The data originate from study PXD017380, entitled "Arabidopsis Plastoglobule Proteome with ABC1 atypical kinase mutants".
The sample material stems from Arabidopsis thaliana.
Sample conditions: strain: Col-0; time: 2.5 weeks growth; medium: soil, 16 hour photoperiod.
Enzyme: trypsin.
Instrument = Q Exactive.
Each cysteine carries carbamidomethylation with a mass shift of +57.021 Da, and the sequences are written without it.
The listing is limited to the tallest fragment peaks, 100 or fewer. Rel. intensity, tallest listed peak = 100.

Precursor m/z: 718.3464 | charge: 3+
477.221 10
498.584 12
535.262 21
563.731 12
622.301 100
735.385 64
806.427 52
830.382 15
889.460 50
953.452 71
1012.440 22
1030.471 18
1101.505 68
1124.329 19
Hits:
#1 EKGEDASIEAAVM(+15.99)AISSCLR - 90%
PTMs: oxidation on M13 | Elemental formula: C87H149N25O34S2 | Theoretical neutral mass: 2152.0140 Da | Error: +1.6 ppm | Explained intensity: 90% | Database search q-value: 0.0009 | Precursor neutral mass: 2152.017 Da | Order taken from the database: E1-I8, E9-A10, S17-R20
Fragment ions: {"y4": 535.262, "y5": 622.301, "y6": 735.385, "y7": 806.427, "b8": 830.382, "y8-CH4SO": 889.460, "y8": 953.452, "b10-H2O": 1012.440, "b10": 1030.471, "b11": 1101.505}